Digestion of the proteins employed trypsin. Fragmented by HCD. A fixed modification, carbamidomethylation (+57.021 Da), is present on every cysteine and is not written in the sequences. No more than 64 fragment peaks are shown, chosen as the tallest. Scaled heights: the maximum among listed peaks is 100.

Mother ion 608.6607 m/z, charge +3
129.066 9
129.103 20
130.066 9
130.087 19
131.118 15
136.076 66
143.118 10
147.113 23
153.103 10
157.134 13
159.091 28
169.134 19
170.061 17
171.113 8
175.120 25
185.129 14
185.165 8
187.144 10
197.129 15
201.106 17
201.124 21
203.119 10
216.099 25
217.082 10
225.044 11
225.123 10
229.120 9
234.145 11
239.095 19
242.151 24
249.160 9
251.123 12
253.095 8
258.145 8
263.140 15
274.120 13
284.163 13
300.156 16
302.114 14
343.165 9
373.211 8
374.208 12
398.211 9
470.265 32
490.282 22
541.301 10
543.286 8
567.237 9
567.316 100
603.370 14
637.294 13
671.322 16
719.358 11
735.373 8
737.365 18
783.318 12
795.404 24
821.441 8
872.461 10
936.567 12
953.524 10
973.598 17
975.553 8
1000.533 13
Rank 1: IADLAGIEFVPMPPPEK
Certainty: secure
Runners-up: none found
Modified residues: none; Precursor error: +3.5 ppm; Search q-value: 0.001; Measured neutral mass: 1822.960 Da; Stretches of unproven order: I1-A2, L4-G6, I7-V10, P11-M12, P15-E16
What each peak is:
| m/z | ion |
|---|---|
| 147.113 | y1 |
| 373.211 | y3 |
| 470.265 | y4 |
| 567.316 | y5 |
| 284.163 | y5 2+ |
| 795.404 | y7 |
| 398.211 | y7 2+ |
| 185.129 | b2 |
| 300.156 | b3 |
| 541.301 | b6 |
| 129.103 | y1-H2O |
| 130.087 | y1-NH3 |
| 258.145 | y2-H2O |
| 130.066 | y2-NH3 2+ |
| 157.134 | a2 |
| 242.151 | internal LAG |